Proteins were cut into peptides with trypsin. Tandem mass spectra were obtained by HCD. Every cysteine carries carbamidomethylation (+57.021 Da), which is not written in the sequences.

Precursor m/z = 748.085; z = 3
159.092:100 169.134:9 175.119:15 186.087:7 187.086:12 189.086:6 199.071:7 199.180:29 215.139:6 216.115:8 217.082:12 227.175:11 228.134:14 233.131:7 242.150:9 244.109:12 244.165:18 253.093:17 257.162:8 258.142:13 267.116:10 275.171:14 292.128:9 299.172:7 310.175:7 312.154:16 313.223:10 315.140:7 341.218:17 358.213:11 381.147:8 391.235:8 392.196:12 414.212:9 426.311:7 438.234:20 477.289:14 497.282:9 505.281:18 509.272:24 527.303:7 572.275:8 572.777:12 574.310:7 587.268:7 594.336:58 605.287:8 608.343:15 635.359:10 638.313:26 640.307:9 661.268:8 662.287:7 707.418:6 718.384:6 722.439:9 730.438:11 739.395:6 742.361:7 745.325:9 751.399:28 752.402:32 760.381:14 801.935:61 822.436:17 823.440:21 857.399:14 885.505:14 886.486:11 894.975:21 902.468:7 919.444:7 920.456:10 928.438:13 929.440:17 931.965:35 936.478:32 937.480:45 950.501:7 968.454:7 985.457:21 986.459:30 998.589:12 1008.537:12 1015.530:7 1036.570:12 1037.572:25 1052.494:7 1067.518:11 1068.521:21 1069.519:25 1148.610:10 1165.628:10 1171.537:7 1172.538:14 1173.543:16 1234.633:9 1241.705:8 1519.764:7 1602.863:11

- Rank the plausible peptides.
  ILGGLWPTYSGVLYKPPPQR
Conf.: near certain, 99%

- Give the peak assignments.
  imm. W: 159.092
y1: 175.119
a2: 199.180
b2: 227.175
internal-LGG: 228.134
a4: 313.223
b4: 341.218
internal-GGLW: 414.212
y4: 497.282
y5: 594.336
y14++: 801.935
y15++: 894.975
y18++: 1008.537
y11: 1241.705
y14: 1602.863

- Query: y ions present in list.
  y1, y4, y5, y11, y14, y15 and y18.